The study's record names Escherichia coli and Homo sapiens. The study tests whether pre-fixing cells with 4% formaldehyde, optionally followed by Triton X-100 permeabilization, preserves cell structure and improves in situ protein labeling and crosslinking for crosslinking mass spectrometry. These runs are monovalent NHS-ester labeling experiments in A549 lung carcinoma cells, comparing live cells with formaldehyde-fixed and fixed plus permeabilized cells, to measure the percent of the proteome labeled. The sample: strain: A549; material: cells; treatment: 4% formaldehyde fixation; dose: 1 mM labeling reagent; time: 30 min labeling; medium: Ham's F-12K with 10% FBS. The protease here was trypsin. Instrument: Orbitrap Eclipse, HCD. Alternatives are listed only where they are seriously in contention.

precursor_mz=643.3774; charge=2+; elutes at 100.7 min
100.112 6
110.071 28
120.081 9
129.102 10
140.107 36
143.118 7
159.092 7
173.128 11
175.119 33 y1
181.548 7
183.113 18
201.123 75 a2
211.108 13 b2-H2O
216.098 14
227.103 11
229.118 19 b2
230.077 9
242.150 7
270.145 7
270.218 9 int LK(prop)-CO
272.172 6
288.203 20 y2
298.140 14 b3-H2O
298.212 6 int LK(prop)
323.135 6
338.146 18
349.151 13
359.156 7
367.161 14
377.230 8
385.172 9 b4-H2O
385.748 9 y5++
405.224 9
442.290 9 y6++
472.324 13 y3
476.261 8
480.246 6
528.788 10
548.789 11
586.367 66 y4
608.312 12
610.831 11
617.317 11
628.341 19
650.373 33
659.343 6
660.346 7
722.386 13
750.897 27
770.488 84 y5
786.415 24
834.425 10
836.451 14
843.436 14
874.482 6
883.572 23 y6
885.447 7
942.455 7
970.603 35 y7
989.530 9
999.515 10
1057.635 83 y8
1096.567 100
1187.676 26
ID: EVSSLK(prop)NK(prop)LR
Certainty: good, 90%
Modified residues: propionylation on K6 and propionylation on K8; Chemical formula: C56H100N16O18; Theoretical neutral mass: 1284.7402 Da; Error: +0.1 ppm; Share of listed intensity explained: 44%; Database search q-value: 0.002; Protein's organism: Homo sapiens; Order not shown by the fragments: E1-V2